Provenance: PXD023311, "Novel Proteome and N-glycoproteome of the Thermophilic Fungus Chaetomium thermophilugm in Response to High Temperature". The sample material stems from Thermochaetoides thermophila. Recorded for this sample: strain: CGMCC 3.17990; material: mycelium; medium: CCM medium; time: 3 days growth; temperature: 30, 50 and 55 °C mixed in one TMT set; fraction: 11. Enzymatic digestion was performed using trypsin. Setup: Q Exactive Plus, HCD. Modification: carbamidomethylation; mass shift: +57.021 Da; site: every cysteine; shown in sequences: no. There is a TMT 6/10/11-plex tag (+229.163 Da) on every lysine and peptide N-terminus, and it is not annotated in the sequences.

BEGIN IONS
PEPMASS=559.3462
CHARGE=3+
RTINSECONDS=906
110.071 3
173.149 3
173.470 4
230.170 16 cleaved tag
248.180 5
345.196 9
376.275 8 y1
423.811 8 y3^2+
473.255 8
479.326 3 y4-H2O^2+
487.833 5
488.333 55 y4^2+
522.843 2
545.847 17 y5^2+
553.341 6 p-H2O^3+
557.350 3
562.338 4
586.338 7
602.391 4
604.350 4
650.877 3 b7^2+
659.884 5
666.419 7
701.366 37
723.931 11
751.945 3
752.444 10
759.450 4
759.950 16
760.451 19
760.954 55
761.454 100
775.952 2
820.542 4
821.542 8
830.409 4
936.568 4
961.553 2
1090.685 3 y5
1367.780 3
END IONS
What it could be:
  EARDELKK	95%
Modified residues: only the fixed ones; Chemical formula: C65[13C]12H133N16[15N]3O21; Theoretical neutral mass: 1675.0237 Da; Precursor mass error: -4.1 ppm; Cleavages seen: 4 of 7; Organism: Chaetomium thermophilum; Residues whose order the peaks leave open: E1-R3, L6-K7